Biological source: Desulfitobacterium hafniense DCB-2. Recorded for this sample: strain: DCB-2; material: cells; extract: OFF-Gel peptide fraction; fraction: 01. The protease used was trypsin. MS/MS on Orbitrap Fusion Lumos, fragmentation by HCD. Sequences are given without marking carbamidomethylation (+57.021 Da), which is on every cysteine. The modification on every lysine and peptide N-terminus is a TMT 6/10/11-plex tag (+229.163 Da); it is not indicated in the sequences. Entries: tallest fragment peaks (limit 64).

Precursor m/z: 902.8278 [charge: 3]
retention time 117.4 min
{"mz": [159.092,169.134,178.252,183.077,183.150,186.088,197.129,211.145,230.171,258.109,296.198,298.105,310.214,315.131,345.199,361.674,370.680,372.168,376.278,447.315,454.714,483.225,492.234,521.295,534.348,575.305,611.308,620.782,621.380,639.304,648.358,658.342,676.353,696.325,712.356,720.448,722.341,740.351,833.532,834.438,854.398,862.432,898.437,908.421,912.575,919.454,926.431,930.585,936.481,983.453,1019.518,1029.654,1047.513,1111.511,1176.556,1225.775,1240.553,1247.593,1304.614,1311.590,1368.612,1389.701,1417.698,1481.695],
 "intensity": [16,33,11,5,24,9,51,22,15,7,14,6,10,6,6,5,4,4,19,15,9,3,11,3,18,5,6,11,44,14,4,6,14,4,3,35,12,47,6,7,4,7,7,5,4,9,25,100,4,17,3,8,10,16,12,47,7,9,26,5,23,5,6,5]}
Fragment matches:
y1+ +K: 376.278
y2+ +A: 447.315
y3+ +S: 534.348
y4+ +S: 621.380
y5+ +V: 720.448
y6+ +I: 833.532
y7+ +P: 930.585
y8+ +V: 1029.654
y10+ +PV: 1225.775
b1+ +D: 345.199
b2+ +M(ox): 492.234
b3+ +F: 639.304
b4+ +T: 740.351
b5+ +W: 926.431
b6+ +G: 983.453
b7+ +Q: 1111.511
b8+ +E: 1240.553
b9+ +A: 1311.590
b10+ +G: 1368.612
b11+ +I: 1481.695
y7-H2O+: 912.575
b3-CH4SO+: 575.305
b4-CH4SO+: 676.353
b4-H2O+: 722.341
b5-CH4SO+: 862.432
b5-H2O+: 908.421
b6-CH4SO+: 919.454
b7-CH4SO+: 1047.513
b8-CH4SO+: 1176.556
b9-CH4SO+: 1247.593
b10-CH4SO+: 1304.614
b11-CH4SO+: 1417.698
a3+: 611.308
a4+: 712.356
a5+: 898.437
int. PV-CO: 169.134
int. IP-CO: 183.150
int. GQ: 186.088
int. PV: 197.129
int. IP: 211.145
int. QE: 258.109
int. PVV: 296.198
int. IPV: 310.214
int. GQE: 315.131
int. WGQ: 372.168
imm(W): 159.092
intact tag: 230.171
Leading candidate: DM(ox)FTWGQEAGIPVVPIVSSAK
Confidence: 99%
Modified residues: oxidation on M2; Chemical formula: C118[13C]8H198N26[15N]2O35S; Calculated mass: 2705.4504 Da; Error: +4.1 ppm; Share of listed intensity explained: 90%; Backbone bonds with an ion: 19 of 20; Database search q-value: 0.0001; Neutral mass: 2705.462 Da